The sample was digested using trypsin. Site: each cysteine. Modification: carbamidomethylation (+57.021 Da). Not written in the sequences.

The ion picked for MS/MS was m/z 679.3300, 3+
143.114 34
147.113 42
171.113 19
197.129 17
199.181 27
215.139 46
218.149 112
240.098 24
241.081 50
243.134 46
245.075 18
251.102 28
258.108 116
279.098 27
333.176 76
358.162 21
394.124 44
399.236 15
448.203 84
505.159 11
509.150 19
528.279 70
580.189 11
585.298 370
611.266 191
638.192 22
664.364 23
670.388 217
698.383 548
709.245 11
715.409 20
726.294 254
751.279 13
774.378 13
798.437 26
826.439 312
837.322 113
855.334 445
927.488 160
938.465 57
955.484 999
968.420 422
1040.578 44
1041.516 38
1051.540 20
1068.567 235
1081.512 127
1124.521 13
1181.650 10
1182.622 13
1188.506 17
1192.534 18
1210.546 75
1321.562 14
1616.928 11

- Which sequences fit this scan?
  REIEGIQELLEDYDDAK
Posterior probability: 0.99

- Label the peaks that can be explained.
  955.484: b8
698.383: b6
855.334: y7
968.420: y8
585.298: b5
826.439: b7
726.294: y6
1068.567: b9
670.388: a6
611.266: y5
927.488: a8
1081.512: y9
258.108: int(QE)
837.322: y7-18
218.149: y2
448.203: y4
333.176: y3
1210.546: y10
528.279: b4
938.465: b8-17
243.134: int(EI)
215.139: int(EI-28)
394.124: int(DYD)
1040.578: a9
147.113: y1
251.102: int(DY-28)
279.098: int(DY)
240.098: int(QE-18)
358.162: int(LED)
1051.540: b9-17
509.150: int(DYDD)
171.113: int(GI)
1192.534: y10-18
245.075: int(ED)
399.236: b3
1181.650: b10

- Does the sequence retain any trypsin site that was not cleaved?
  Total missed: 1 (after R1).

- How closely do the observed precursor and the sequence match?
  That is an error of -3.1 ppm, since the calculated m/z is 679.3321.